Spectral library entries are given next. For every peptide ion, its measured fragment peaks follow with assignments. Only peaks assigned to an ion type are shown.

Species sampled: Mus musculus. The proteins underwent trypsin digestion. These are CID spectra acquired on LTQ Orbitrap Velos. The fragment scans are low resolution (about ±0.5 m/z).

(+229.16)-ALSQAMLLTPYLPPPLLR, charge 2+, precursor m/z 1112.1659
629.46(185) b4
630.36(100) b4 13C
692.39(999) y6
700.44(316) b5
831.49(412) b6
832.41(170) b6 13C
944.41(573) b7
945.54(310) b7 13C
968.62(89) y8
1057.56(645) b8
1065.59(791) y9
1141.55(90) b9-NH3
1158.62(753) b9
1166.59(391) y10
1279.76(207) y11
1392.66(185) y12
1418.77(114) b11
1523.84(141) y13
1531.76(352) b12
1594.81(104) y14
Confidence in the match: very high

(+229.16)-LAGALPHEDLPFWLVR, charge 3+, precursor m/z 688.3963
445.46(221) b7^2
509.98(211) b8^2
542.37(205) b4
543.37(55) b4 13C
567.62(999) b9^2
624.06(537) b10^2
627.43(30) a5
655.44(688) b5
672.42(33) b11^2
705.23(331) y11^2
752.43(31) b6
817.50(506) y6
930.52(163) y7
931.55(115) y7 13C
1045.54(170) y8
1174.60(172) y9
1311.68(36) y10
Confidence in the match: very high